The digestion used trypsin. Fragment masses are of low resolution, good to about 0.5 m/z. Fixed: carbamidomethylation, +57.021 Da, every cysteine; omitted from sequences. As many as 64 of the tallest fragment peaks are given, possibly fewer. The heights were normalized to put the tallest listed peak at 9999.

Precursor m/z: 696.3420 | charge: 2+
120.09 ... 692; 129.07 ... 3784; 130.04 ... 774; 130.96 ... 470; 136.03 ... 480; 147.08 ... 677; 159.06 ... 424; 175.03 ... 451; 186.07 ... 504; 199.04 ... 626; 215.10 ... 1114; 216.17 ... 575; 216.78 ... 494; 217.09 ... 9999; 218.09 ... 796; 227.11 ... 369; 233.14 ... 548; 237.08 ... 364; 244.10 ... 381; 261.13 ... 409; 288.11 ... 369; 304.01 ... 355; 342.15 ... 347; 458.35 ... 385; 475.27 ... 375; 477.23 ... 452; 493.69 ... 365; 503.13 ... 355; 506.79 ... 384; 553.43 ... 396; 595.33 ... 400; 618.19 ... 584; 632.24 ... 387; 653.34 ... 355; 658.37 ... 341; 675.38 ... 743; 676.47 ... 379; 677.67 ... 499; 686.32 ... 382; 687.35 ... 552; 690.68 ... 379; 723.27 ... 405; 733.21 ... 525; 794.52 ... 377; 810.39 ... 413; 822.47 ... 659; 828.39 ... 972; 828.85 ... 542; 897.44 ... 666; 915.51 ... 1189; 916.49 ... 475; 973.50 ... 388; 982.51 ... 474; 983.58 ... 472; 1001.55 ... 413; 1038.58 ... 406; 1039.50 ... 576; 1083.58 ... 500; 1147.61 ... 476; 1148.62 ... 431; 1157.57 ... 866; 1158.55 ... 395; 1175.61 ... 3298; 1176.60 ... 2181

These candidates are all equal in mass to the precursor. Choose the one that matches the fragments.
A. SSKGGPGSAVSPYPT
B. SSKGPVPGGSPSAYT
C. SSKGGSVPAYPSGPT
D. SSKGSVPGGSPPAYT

(A)

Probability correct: 99%
Ions assigned: y_1 120.09; Y immonium 136.03; a_2 147.08; b_2 175.03; y_2-H2O 199.04; y_2 217.09; b_4-H2O 342.15; y_4 477.23; b_8 658.37; prec-H2O^2 687.35; b_10-H2O 810.39; b_10 828.39; b_11-H2O 897.44; b_11 915.51; b_11+i 916.49; a_13 1147.61; b_13-H2O 1157.57; b_13 1175.61; b_13+i 1176.60